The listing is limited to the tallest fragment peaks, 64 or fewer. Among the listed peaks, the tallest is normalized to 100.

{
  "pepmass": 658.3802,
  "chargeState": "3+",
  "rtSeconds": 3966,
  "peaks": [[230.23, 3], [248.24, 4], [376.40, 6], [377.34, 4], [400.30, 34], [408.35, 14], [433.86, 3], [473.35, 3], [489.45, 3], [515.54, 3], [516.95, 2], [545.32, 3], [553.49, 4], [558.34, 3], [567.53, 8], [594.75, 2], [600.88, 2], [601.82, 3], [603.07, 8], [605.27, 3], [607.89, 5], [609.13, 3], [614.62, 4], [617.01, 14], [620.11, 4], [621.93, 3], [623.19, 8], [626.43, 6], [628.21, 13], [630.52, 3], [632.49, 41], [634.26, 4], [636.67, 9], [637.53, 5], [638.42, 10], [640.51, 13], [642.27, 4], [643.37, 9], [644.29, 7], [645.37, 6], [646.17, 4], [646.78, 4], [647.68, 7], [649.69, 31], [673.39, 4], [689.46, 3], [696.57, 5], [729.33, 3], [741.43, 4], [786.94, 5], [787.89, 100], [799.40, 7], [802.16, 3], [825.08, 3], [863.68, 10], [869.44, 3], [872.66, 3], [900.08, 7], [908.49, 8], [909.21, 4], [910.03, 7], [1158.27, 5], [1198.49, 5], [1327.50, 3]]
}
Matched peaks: 628.21 = y_5, 741.43 = y_6 +I, 408.35 = b_3(2+) +(tmt)-K(tmt)ID, 872.66 = b_4 +G, 567.53 = b_6(2+) +C(cam)T, 617.01 = b_7(2+) +V, 673.39 = b_8(2+) +I, 900.08 = b_12(2+), 400.30 = y_3-H2O
Proposed peptide: (tmt)-K(tmt)IDGC(cam)TVIPLNER [very strong, 99%]
Modified residues: a TMT 6/10/11-plex tag on the N-terminus, a TMT 6/10/11-plex tag on K1 and carbamidomethylation on C5 | Chemical formula: C80[13C]8H151N21[15N]2O25S | Monoisotopic mass: 1972.1181 Da | Precursor mass error: +0.3 ppm | Intensity explained: 19% | Bond coverage: 6 of 12 | Protein: Serine protease FAM111B (FAM111B, Q6SJ93)

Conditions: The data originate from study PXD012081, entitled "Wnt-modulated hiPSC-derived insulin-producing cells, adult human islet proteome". Sampled organism(s): Homo sapiens. Conditions of this sample: run type: fraction series; material: hiPSC-derived pancreatic endocrine cells and adult pancreatic islets (mixed in TMT pool); extract: basic pH reversed-phase peptide fraction. Protease: trypsin. Recorded with CID fragmentation (instrument: Orbitrap Fusion). Low-resolution MS/MS; allow 0.5 m/z on fragment masses.